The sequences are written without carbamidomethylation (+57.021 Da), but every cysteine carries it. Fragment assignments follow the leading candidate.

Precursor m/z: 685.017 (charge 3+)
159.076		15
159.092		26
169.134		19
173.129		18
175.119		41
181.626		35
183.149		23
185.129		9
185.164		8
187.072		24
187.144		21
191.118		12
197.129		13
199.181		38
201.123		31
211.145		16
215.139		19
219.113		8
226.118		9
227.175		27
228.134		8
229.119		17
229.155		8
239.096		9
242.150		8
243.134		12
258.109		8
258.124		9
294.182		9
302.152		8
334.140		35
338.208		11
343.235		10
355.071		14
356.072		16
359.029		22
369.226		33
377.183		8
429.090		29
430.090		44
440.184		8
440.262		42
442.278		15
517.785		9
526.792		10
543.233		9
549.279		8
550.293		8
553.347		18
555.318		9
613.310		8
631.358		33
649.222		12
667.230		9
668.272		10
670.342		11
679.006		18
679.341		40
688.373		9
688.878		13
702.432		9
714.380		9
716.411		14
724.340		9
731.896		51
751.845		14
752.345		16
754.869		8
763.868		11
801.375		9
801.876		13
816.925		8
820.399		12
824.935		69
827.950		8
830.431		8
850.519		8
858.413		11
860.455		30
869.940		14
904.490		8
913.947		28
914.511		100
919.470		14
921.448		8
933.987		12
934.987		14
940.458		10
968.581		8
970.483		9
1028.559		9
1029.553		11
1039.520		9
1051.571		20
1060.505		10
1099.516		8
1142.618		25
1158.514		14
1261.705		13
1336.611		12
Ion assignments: 159.076 is a2, 159.092 is immonium W, 175.119 is y1, 187.072 is b2, 302.152 is internal FPG, 334.140 is b3, 442.278 is y4, 631.358 is y11 2+, 679.006 is parent-H2O 3+, 679.341 is parent-NH3 3+, 688.373 is y12 2+, 688.878 is y12 2+ M+1, 702.432 is y6, 724.340 is b13-NH3 2+, 731.896 is y13 2+, 824.935 is y14 2+, 860.455 is y15 2+, 914.511 is y8, 933.987 is y16 2+, 1051.571 is y9, 1261.705 is y11
Possible identities: {"GEFAWSNPLHPDIFPGLR": "99%"}
Mods: none | Monoisotopic mass: 2052.0217 Da | From protein: Sphingosine-1-phosphate lyase 1 (Sgpl1, A0A9J7F126) | Location: 233-250 | Organism: Cricetulus griseus | Observed mass: 2052.029 Da

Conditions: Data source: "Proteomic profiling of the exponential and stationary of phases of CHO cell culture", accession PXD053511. The sample material stems from Cricetulus griseus. Conditions of this sample: strain: CHO-K1GS (non-antibody producing); material: cell pellet; medium: CD FortiCHO with 4 mM L-glutamine; treatment: cycloheximide before harvest; dose: 100 µg/ml for 5 min; time: 96 h (exponential phase). Digest: trypsin. For these measurements the instrument was Orbitrap Eclipse and fragmentation was done by HCD.